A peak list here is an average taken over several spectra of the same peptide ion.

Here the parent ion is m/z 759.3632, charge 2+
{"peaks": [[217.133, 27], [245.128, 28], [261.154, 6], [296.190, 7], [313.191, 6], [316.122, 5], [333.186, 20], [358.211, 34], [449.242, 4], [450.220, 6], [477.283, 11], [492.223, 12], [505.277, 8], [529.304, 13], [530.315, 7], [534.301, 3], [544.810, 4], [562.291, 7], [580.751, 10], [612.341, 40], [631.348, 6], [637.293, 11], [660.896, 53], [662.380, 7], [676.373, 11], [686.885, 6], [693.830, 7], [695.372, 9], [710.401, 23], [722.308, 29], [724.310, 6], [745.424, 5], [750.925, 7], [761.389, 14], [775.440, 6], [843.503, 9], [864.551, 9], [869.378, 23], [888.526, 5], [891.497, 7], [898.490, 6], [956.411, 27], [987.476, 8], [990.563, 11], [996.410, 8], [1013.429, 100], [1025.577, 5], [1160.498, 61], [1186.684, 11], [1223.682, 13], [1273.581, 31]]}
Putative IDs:
1) MLLFGSFTEDETK (0.99)
Monoisotopic mass: 1516.7119 Da; Backbone bonds with an ion: 8 of 12; Order taken from the database: T8-E9, D10-K13
Ions assigned: a2 (217.13), b2 (245.13), internal LF (261.15), b3 (358.21), a4 (477.28), y4 (492.22), b4 (505.28), a5 (534.30), b5 (562.29), y10^2+ (580.75), y11^2+ (637.29), y12^2+ (693.83), y6 (722.31), y7 (869.38), y8 (956.41), y9-NH3 (996.41), y9 (1013.43), y10 (1160.50), y11 (1273.58)

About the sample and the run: Source organism: Zea mays. The method of fragmentation was CID.